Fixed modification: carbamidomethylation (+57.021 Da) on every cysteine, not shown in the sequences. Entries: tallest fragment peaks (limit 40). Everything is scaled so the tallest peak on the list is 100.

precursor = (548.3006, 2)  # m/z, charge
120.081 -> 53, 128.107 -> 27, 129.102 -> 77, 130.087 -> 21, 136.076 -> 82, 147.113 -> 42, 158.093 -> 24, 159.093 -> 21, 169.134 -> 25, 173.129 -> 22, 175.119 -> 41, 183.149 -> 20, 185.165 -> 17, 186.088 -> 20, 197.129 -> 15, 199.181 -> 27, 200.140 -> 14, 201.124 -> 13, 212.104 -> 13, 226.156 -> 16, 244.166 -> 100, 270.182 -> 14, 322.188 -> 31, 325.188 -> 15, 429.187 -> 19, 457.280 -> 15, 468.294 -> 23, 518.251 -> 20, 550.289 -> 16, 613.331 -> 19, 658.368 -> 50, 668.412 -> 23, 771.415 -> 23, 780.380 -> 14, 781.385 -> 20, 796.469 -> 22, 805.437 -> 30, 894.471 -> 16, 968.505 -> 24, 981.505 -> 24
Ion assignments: 244.166 = y2, 129.102 = y1-H2O, 147.113 = y1, 771.415 = y6, 130.087 = y1-NH3, 159.093 = imm. W, 429.187 = internal NWQ, 226.156 = y2-H2O, 325.188 = b3, 212.104 = b2
Shortlist:
1. NPLNWQVPK (firm, 99%)
Modified residues: none; Chemical formula: C51H78N14O13; Mass error: -0.6 ppm; Explained intensity: 31%; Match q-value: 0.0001; Neutral mass: 1094.587 Da

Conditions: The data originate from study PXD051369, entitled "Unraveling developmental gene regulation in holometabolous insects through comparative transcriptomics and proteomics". The sample originates from Bombyx mori. Conditions of this sample: material: whole animal; time: egg, freshly laid (white); stage: egg. Enzyme: trypsin. These are HCD spectra acquired on Orbitrap Exploris 480.